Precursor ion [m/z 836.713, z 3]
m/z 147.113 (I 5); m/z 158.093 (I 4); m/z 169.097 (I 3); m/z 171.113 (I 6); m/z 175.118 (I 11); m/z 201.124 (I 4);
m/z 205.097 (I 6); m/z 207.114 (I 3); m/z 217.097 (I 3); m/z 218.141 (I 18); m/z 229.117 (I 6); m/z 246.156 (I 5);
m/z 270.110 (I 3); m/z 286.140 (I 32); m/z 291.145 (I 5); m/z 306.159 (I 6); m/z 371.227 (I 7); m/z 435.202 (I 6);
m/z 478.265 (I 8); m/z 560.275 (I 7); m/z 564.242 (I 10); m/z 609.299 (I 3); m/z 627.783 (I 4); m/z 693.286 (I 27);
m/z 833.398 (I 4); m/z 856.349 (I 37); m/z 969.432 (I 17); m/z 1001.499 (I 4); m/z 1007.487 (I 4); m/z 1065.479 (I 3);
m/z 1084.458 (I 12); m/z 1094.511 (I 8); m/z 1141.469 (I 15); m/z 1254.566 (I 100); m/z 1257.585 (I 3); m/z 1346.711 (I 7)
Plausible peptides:
  NLSPPNC[+57.0215]TELQIDSC[+57.0215]SSSEEIK [0.60]
  other [0.40]
Measured neutral mass: 2507.117 Da
Ions assigned:
y1+ 147.113
y10+ 1141.469
y11++ 627.783
b11+ 1254.566
y3-H2O+ 371.227

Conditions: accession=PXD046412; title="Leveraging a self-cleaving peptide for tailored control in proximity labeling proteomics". In terms of species, the sample is from Homo sapiens. Sample details: material: cells; extract: streptavidin pull-down of biotinylated proteins. Proteolysis was carried out with trypsin. Measured on Q Exactive HF. Fragment peaks have been charge-reduced to 1+ wherever their charge could be determined.